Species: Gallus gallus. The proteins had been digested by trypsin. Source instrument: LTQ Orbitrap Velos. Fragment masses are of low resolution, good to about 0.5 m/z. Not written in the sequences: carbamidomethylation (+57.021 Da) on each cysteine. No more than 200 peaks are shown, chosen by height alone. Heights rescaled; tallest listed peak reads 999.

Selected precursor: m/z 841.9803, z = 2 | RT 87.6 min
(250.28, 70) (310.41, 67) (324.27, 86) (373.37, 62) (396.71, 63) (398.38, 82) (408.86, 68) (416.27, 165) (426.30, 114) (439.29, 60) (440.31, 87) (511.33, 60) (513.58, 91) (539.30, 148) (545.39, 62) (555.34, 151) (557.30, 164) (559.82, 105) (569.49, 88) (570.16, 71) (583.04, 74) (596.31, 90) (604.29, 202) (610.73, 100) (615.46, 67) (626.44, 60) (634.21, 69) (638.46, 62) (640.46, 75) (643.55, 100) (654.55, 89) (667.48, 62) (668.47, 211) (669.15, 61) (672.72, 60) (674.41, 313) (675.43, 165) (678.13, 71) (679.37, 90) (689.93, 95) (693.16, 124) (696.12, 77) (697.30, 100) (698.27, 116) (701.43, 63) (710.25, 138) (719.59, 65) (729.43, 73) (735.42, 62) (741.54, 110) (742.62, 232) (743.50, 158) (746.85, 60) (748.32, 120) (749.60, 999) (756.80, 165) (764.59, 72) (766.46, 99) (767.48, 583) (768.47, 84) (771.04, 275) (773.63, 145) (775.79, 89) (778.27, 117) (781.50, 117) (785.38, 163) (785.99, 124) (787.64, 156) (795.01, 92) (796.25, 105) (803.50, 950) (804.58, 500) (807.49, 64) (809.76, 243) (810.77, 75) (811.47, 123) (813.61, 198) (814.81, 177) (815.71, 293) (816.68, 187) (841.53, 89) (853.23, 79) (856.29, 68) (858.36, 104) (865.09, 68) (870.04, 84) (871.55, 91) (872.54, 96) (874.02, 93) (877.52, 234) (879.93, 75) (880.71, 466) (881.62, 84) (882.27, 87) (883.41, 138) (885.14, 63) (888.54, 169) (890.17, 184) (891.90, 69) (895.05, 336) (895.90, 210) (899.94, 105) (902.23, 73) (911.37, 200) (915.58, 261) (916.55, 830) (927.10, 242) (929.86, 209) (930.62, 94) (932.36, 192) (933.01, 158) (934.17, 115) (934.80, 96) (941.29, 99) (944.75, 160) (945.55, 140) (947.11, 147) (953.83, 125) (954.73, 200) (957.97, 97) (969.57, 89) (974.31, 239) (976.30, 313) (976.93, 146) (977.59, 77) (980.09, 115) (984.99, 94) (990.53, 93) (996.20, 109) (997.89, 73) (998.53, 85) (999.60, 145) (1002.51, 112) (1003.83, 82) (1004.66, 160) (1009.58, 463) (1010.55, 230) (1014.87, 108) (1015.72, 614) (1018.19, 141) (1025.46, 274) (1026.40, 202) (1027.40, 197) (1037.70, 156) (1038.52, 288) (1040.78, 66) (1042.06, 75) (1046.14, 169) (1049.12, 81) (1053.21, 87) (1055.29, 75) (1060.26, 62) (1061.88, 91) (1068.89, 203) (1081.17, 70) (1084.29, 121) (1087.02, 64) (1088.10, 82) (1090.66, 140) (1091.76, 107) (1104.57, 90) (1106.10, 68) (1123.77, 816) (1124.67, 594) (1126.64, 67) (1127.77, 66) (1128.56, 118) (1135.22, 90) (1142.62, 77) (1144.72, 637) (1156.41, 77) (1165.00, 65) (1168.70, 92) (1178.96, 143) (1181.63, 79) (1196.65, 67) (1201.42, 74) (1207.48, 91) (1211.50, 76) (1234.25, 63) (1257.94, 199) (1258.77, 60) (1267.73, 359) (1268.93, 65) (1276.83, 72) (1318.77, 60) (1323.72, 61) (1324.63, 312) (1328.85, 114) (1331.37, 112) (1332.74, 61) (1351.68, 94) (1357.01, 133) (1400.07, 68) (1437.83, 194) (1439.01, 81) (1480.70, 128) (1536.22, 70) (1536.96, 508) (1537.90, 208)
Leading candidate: VALAALEVIEEEGLVK
Certainty: confident, 99%
Formula: C76H131N17O25
Monoisotopic mass: 1681.9502 Da
Intensity explained: 28%
Backbone bonds with an ion: 12 of 15
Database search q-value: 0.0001
Organism: Gallus gallus
Fragment ions:
- a5 or y4-H2O, 398.38
- y4, 416.27
- b5, 426.30
- a6, 511.33
- b6, 539.30
- y5, 545.39
- a7, 640.46
- b7, 668.47
- y6, 674.41
- y6 M+1, 675.43
- b8, 767.48
- b8 M+1, 768.47
- y7, 803.50
- y7 M+1, 804.58
- b9, 880.71
- b9 M+1, 881.62
- y8, 916.55
- b10, 1009.58
- b10 M+1, 1010.55
- y9, 1015.72
- y10-H2O, 1126.64
- y10, 1144.72
- b12, 1267.73
- b13, 1324.63
- y12, 1328.85
- b14, 1437.83
- b14 M+1, 1439.01
- b15, 1536.96
- b15 M+1, 1537.90